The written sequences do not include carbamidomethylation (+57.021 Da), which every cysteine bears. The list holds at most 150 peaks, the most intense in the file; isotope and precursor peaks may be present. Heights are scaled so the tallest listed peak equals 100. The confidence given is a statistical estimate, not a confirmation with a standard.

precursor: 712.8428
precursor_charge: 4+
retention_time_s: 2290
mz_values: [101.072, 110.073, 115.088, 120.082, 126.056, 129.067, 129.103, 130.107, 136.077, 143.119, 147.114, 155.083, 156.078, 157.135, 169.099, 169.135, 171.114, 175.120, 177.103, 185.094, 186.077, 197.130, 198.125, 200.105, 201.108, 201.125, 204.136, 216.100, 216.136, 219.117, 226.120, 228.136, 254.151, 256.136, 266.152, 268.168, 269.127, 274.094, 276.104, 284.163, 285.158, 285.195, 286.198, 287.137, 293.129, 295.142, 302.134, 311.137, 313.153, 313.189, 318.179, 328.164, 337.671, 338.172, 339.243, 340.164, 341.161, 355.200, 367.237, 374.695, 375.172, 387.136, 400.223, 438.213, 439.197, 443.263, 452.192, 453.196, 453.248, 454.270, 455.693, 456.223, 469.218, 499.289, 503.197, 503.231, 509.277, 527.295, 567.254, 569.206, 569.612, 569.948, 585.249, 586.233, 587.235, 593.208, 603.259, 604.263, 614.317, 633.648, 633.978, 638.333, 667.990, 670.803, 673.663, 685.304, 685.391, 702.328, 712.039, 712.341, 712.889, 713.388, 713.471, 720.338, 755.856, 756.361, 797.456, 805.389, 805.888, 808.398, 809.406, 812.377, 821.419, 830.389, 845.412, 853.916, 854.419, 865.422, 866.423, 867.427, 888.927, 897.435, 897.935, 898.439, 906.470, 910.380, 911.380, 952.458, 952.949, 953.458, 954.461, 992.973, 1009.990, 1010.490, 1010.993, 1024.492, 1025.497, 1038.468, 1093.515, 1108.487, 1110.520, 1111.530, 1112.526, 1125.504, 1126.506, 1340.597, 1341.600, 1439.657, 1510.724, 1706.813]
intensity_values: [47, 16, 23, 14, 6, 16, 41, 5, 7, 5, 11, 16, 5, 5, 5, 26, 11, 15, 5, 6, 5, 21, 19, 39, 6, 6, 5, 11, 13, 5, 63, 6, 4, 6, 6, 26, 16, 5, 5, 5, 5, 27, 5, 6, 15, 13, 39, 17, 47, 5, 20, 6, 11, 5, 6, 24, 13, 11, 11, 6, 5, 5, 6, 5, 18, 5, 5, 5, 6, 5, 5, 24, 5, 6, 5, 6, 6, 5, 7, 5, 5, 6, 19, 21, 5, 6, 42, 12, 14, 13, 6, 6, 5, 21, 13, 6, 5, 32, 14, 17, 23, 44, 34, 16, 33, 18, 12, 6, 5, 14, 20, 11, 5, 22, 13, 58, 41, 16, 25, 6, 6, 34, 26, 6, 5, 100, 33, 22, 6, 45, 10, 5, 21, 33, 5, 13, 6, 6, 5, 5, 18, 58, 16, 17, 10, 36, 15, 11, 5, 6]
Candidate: QAQQM(+15.99)VQPQSPVAVSQSKPGCYDNGK, 99%
PTMs: oxidation on M5 | Elemental formula: C118H190N36O42S2 | Calculated monoisotopic mass: 2847.3280 Da | Error: +5.0 ppm | Protein: Fibronectin (FN1, P02751) | Position in protein: 32-57 | Precursor neutral mass: 2847.342 Da
Labelled peaks: a1 101.07, y1-H2O 129.10, y1-H2O iso1 130.11, imm Y 136.08, internal-VA-CO 143.12, y1 147.11, internal-PG 155.08, internal-PV-CO 169.14, internal-VA 171.11, internal-SP 185.09, internal-PV 197.13, internal-QP-CO 198.13, b2 200.11, b2 iso1 201.11, y2 204.14, internal-QS 216.10, internal-SK 216.14, internal-QP 226.12, internal-VQ 228.14, internal-SPV-H2O 266.15, internal-PVA 268.17, internal-QM(+15.99) 276.10, internal-SPV 284.16, internal-PQS-H2O 295.14, b3-NH3 311.14, internal-PQS 313.15, internal-SKP 313.19, y3 318.18, b3 328.16, internal-SPVA 355.20, internal-PVAV 367.24, internal-QM(+15.99)V 375.17, b4-H2O 438.21, b4-NH3 439.20, internal-VQPQ 453.25, internal-PVAVS 454.27, y8^2 455.69, b4 456.22, internal-QQM(+15.99)V 503.23, internal-PQSPV 509.28, y16^3 569.61, y16^3 iso1 569.95, b5-H2O 585.25, b5-NH3 586.23, b5-NH3 iso1 587.24, internal-PGCYD 593.21, b5 603.26, b5 iso1 604.26, b6-CH4SO 638.33, y12^2 670.80, y19^3 673.66, b6-NH3 685.30, b6 702.33, y13^2 720.34, y14^2 755.86, y14^2 iso1 756.36, y15^2 805.39, y15^2 iso1 805.89, b7-H2O 812.38, b7 830.39, y16-NH3^2 845.41, y16^2 853.92, y16^2 iso1 854.42, y17-NH3^2 888.93, y17^2 897.44, y17^2 iso1 897.94, y17^2 iso2 898.44, y8 910.38, y8 iso1 911.38, y18-H2O^2 952.46, y19^2 1009.99, y19^2 iso1 1010.49, y19^2 iso2 1010.99, y9 1038.47, y10-NH3 1108.49, y10 1125.50, y10 iso1 1126.51, y12 1340.60, y12 iso1 1341.60, y13 1439.66, y16 1706.81

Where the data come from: The specimen is from Homo sapiens. Sample conditions: material: cell-derived extracellular matrix. The protease here was trypsin. Peptides were fragmented with HCD.